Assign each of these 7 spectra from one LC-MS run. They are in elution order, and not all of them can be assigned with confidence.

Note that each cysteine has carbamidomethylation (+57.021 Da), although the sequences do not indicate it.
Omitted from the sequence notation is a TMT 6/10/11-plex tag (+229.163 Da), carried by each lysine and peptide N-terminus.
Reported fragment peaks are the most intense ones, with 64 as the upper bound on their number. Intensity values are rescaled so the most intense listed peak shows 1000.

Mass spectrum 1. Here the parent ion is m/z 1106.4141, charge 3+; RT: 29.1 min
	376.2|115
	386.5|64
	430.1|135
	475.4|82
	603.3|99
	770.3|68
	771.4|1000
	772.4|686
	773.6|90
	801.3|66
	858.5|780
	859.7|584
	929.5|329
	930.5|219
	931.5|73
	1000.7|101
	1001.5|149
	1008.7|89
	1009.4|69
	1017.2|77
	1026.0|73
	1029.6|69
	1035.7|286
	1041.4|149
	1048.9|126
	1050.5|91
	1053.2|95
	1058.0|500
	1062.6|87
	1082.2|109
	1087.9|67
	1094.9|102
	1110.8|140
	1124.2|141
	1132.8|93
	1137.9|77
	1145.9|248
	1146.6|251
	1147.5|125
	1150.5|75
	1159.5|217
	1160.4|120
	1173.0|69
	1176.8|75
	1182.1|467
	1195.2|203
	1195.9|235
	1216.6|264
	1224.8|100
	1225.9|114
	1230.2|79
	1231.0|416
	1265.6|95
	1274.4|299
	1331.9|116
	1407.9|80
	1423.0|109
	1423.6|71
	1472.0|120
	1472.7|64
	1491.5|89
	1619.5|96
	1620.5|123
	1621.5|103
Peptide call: QEDSES(ph)S(ph)EEES(ph)DS(ph)EEAAASPAQVK
Certainty: outside chance, 25%
Competing matches: QEDS(ph)ES(ph)S(ph)EEESDS(ph)EEAAASPAQVK [outside chance, 15%]; QEDS(ph)ES(ph)S(ph)EEES(ph)DSEEAAASPAQVK [outside chance, 15%]; QEDS(ph)ESS(ph)EEES(ph)DS(ph)EEAAASPAQVK [outside chance, 15%]
Labelled peaks (first sequence): 376.2 [y1], 475.4 [y2], 603.3 [y3], 771.4 [y5], 386.5 [y5(2+)], 858.5 [y6], 430.1 [y6(2+)], 929.5 [y7], 1000.7 [y8], 770.3 [b10(2+)], 1159.5 [b16(2+)], 1195.2 [b17(2+)], 1230.2 [b18(2+)], 801.3 [b5-17], 1050.5 [b14-18(2+)], 1110.8 [b16-98(2+)], 1150.5 [b16-18(2+)], 1145.9 [b17-98(2+)], 1224.8 [b19-98(2+)], 1423.0 [b23-98(2+)], 1124.2 [b15(2+) or a7], 930.5 [y7 isotope]

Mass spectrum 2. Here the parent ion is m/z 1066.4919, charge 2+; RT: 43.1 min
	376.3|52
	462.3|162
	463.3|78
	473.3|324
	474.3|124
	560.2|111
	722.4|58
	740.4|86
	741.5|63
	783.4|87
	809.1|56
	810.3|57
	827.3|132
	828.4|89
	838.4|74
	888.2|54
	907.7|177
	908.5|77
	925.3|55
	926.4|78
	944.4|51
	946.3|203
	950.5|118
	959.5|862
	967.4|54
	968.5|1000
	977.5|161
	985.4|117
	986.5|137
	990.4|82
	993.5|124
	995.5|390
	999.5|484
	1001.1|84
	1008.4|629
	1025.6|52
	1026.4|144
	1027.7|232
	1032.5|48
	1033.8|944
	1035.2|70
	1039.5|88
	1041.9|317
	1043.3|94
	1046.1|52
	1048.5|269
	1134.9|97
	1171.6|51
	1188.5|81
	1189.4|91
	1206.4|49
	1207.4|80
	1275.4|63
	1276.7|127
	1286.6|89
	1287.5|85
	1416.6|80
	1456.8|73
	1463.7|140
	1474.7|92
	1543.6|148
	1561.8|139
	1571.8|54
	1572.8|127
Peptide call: YS(ph)PTSPTYSPTS(ph)PK as its M+1 isotope
Certainty: uncertain, 45%
Competing matches: YS(ph)PTSPTYSPT(ph)SPK as its M+1 isotope [outside chance, 5%]; YSPTS(ph)PTYSPTS(ph)PK as its M+1 isotope [outside chance, 5%]; YSPTS(ph)PTYS(ph)PTSPK as its M+1 isotope [outside chance, 5%]
Labelled peaks (first sequence): 376.3 [y1], 473.3 [y2], 838.4 [y5], 1189.4 [y8], 1286.6 [y9], 1474.7 [y11], 1571.8 [y12], 560.2 [b2], 1043.3 [b7], 1206.4 [b8], 990.4 [y7-98], 1171.6 [y8-18], 1456.8 [y11-18], 462.3 [b2-98], 827.3 [b5-18], 1025.6 [b7-18], 1463.7 [a11], 740.4 [y5-98 or b4-18], 1188.5 [b8-18 or y9-98], 474.3 [y2 isotope], 828.4 [b5-18 isotope], 1287.5 [y9 isotope]

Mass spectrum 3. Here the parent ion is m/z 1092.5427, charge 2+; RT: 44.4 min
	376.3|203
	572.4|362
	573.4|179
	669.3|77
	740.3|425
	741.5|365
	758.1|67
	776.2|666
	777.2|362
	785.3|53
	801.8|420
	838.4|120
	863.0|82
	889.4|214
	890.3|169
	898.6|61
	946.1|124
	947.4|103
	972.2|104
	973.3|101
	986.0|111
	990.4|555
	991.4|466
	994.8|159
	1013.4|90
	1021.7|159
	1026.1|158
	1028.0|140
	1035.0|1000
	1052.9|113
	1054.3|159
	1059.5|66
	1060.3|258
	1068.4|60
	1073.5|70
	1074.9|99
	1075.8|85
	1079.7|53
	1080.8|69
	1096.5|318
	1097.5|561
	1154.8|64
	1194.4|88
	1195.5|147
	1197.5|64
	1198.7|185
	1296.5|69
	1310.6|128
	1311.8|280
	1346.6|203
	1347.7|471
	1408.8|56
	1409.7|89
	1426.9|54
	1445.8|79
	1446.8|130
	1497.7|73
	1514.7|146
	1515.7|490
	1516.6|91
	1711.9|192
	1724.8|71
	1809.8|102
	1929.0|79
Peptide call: EQSSDLTPSGDVS(ph)PVK
Certainty: secure, 99%
Labelled peaks: 376.3 [y1], 572.4 [y3], 838.4 [y5], 1097.5 [y8], 1194.4 [y9], 1408.8 [y11], 776.2 [b5], 889.4 [b6], 990.4 [b7], 1346.6 [b11], 1445.8 [b12], 740.3 [y5-98], 1096.5 [y9-98], 1197.5 [y10-98], 1310.6 [y11-98], 1514.7 [b13-98], 1059.5 [a8], 573.4 [y3 isotope], 777.2 [b5 isotope]

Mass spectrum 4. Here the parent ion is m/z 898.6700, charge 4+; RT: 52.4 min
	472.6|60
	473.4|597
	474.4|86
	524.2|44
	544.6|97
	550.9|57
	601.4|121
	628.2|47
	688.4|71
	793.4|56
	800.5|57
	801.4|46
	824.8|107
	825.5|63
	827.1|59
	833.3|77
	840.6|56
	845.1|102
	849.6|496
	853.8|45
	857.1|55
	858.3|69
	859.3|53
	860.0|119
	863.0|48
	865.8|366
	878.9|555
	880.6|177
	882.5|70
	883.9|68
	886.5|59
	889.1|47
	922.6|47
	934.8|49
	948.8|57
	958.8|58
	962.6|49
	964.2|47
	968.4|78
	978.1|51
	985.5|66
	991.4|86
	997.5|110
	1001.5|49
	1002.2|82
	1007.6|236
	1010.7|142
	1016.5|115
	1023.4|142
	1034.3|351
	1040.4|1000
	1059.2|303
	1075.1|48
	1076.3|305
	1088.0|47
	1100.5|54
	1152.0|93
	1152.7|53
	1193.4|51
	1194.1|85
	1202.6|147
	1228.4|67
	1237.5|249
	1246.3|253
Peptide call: MEIDES(ph)NAGSSKEEAGETSPADESGAPK as its M+1 isotope
Certainty: outside chance, 35%
Competing matches: MEIDESNAGS(ph)SKEEAGETSPADESGAPK as its M+1 isotope [outside chance, 35%]; MEIDESNAGSS(ph)KEEAGETSPADESGAPK as its M+1 isotope [outside chance, 30%]
Labelled peaks (first sequence): 473.4 [y2], 544.6 [y3], 601.4 [y4], 688.4 [y5], 860.0 [y22(3+)], 1023.4 [b14(2+)], 1059.2 [b15(2+)], 1152.0 [b17(2+)], 1202.6 [b18(2+)], 1246.3 [b19(2+)], 800.5 [y6-17], 1237.5 [b19-18(2+) or b19-17(2+)], 474.4 [y2 isotope]

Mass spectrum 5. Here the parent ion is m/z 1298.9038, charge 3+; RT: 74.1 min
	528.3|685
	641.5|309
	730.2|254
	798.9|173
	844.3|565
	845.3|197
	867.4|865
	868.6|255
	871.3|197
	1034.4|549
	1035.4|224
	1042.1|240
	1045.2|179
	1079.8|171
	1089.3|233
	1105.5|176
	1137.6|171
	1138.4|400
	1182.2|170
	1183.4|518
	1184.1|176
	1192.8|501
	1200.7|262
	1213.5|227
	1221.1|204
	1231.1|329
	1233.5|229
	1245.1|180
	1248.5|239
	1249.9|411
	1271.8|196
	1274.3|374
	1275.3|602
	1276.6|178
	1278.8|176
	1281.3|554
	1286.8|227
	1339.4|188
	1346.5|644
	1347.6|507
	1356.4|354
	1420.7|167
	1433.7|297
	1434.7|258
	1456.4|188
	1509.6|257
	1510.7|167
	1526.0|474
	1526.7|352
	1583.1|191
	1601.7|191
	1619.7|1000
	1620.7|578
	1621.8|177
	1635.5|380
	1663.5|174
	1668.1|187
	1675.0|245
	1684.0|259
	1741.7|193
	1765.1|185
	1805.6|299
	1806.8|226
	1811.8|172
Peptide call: GAEQDNPNQYSWGENYAGSSGLM(ox)SAS(ph)PELGPAQR as its M+1 isotope
Certainty: probable, 90%
Labelled peaks: 528.3 [y5], 641.5 [y6], 867.4 [y8], 1034.4 [y9], 1105.5 [y10], 1339.4 [y12], 1509.6 [y14], 798.9 [y15(2+)], 871.3 [y17(2+)], 1811.8 [y18], 1045.2 [y20(2+)], 1138.4 [y22(2+)], 1231.1 [y23(2+)], 1274.3 [y24(2+)], 1356.4 [y25(2+)], 1526.0 [y28(2+)], 1583.1 [y29(2+)], 730.2 [b5], 844.3 [b6], 1183.4 [b9], 1346.5 [b10], 1433.7 [b11], 1619.7 [b12], 1805.6 [b14], 1089.3 [y22-98(2+)], 1182.2 [y23-98(2+)], 1601.7 [b12-18], 1184.1 [b20-18(2+)], 1663.5 [b30-98(2+)], 1192.8 [b20(2+) or y11], 1684.0 [b29(2+) or y16], 845.3 [b6 isotope], 868.6 [y8 isotope], 1035.4 [y9 isotope], 1347.6 [b10 isotope], 1434.7 [b11 isotope], 1510.7 [y14 isotope], 1620.7 [b12 isotope], 1806.8 [b14 isotope]

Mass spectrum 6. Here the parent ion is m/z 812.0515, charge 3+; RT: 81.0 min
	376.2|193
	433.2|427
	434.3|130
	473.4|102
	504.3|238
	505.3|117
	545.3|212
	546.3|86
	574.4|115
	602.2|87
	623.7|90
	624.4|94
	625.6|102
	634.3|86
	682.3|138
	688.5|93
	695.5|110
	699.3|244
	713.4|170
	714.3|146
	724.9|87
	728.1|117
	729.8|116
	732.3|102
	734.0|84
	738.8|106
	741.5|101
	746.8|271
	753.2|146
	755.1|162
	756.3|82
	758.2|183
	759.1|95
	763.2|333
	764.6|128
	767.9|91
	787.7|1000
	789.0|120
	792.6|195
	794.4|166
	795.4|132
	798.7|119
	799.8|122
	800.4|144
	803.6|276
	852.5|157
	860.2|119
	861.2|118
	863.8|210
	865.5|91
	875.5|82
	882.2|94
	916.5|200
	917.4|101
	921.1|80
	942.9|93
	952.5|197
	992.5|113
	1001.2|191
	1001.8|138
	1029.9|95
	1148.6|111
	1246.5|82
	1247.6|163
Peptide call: SDLPAFSAEVEEES(ph)EAGK as its M+1 isotope
Certainty: secure, 99%
Labelled peaks: 376.2 [y1], 433.2 [y2], 504.3 [y3], 800.4 [y5], 787.7 [y12(2+)], 545.3 [b3], 713.4 [b5], 574.4 [b9(2+)], 688.5 [b11(2+)], 916.5 [b15-98(2+)], 434.3 [y2 isotope], 546.3 [b3 isotope]

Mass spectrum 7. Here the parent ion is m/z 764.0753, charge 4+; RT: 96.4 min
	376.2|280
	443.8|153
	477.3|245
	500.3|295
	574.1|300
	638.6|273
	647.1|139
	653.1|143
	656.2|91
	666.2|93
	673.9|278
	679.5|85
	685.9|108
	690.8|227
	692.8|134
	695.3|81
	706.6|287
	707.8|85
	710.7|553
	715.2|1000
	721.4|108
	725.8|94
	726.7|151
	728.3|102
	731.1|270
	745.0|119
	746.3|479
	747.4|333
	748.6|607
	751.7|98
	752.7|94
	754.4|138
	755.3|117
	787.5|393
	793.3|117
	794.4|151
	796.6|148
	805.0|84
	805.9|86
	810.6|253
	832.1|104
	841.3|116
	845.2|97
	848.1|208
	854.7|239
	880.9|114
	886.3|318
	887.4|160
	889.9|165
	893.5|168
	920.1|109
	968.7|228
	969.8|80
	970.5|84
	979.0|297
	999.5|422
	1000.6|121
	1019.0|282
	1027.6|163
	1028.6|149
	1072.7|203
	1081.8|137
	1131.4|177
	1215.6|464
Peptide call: LSLNNDIFEANS(ph)DS(ph)DQQS(ph)ETK
Certainty: uncertain, 55%
Competing matches: LSLNNDIFEANSDS(ph)DQQS(ph)ET(ph)K [outside chance, 10%]; LSLNNDIFEANS(ph)DSDQQS(ph)ET(ph)K [outside chance, 5%]
Labelled peaks (first sequence): 376.2 [y1], 477.3 [y2], 889.9 [y12(2+)], 886.3 [b6], 999.5 [b7], 673.9 [b10(2+)], 731.1 [b11(2+)], 748.6 [y10-98(2+)], 979.0 [y14-98(2+)], 754.4 [b5-17], 1215.6 [b18-18(2+)], 887.4 [b6 isotope], 1000.6 [b7 isotope]

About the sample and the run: Biological source: Homo sapiens. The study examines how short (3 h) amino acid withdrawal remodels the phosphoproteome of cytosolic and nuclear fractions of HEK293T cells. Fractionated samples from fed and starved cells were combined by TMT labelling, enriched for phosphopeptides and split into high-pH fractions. Nuclear/cytosolic fractionation; LysC/trypsin digestion, TMT labelling and pooling, Fe-NTA phosphopeptide enrichment, high-pH reversed-phase fractionation (6 fractions); nanoLC on Accucore150 C18, Orbitrap Fusion Lumos, SPS-MS3 TMT. Sample conditions: strain: HEK293T; material: cells; extract: phosphopeptide enrichment (Fe-NTA); fraction: 4. Cleavage enzyme: trypsin. Acquisition details: instrument Orbitrap Fusion Lumos, fragmentation CID. MS2 resolution: low (0.5 m/z tolerance).